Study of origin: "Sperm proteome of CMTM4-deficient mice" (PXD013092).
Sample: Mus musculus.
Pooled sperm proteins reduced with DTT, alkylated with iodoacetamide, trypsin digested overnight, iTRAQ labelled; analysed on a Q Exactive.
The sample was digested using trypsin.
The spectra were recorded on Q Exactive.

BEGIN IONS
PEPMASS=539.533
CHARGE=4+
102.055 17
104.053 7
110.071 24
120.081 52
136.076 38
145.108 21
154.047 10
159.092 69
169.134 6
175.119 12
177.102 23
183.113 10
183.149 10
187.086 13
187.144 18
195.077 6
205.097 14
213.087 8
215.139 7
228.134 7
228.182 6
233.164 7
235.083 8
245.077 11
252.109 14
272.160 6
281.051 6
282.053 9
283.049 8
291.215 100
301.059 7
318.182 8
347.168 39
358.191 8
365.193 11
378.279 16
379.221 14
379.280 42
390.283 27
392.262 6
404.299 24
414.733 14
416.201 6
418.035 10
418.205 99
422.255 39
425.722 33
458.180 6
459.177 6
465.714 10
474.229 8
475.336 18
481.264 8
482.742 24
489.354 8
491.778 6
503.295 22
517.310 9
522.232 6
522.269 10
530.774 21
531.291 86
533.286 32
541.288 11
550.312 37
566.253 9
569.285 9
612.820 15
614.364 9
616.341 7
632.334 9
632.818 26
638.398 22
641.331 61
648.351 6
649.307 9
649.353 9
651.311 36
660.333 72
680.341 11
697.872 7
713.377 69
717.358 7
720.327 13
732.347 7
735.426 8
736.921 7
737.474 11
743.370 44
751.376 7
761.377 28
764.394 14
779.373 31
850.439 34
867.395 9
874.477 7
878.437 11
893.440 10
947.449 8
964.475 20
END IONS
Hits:
- [iTRAQ4plex]-SDALETLGFLNHYQMK[iTRAQ4plex]: 99%
Calculated mass: 2154.1023 Da | Matched intensity: 62% | Bond coverage: 13 of 15 | Protein's organism: Mus musculus | Precursor neutral mass: 2154.103 Da | Order not fixed by the main ion series: S1-D2, F9-L10
Fragment ions:
102.055: E immonium
104.053: M immonium
110.071: H immonium
120.081: F immonium
136.076: Y immonium
145.108: intact tag
177.102: internal GF-CO
187.144: internal TL-CO
205.097: internal GF
215.139: internal TL
228.134: internal LN
252.109: internal NH
272.160: internal TLG
291.215: y1
318.182: internal LGF
347.168: b2
365.193: internal LNH
418.205: b3
422.255: y2
425.722: y5++
474.229: y6-NH3++
482.742: y6++
503.295: a4
530.774: y7-NH3++
531.291: b4
533.286: y3-NH3
550.312: y3
612.820: y8++
632.334: a5
632.818: y9-NH3++
641.331: y9++
660.333: b5
697.872: y10++
713.377: y4
743.370: b6-H2O
761.377: b6
850.439: y5
947.449: y6-NH3
964.475: y6